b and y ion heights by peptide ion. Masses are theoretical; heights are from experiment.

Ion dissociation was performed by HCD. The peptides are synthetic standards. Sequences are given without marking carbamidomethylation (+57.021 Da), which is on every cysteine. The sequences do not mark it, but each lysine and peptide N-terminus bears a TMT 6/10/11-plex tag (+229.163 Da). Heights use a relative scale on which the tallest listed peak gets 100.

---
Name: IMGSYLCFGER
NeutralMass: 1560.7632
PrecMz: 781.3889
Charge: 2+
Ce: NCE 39
mzs: [175.119,343.254,361.183,474.295,508.251,531.316,618.348,668.282,894.496,944.429,1031.462,1054.526,1088.483,1201.595,1219.523]
intensities: [100,72,10,22,14,13,43,11,40,14,9,22,28,10,51]
annotation: ["y1","b1","y3","b2","y4","b3","b4","y5","b6","y7","y8","b7","y9","b8","y10"]

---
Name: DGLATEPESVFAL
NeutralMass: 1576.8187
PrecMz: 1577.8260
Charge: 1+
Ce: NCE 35
mzs: [345.197,350.207,402.219,515.303,586.340,687.387,762.403,816.430,913.483,1042.525,1129.557,1228.626,1375.694,1446.731]
intensities: [23,1,17,49,57,47,6,100,5,18,22,12,9,4]
annotation: ["b1","y3","b2","b3","b4","b5","y7","b6","b7","b8","b9","b10","b11","b12"]

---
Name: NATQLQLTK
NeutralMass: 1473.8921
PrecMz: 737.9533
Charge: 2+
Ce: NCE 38
mzs: [344.213,376.276,415.250,477.323,516.298,590.407,644.357,718.466,757.441,831.550,885.499,959.609,998.583,1060.656,1099.631,1131.693]
intensities: [100,79,71,81,60,59,95,46,58,33,66,14,21,12,9,11]
annotation: ["b1","y1","b2","y2","b3","y3","b4","y4","b5","y5","b6","y6","b7","y7","b8","y8"]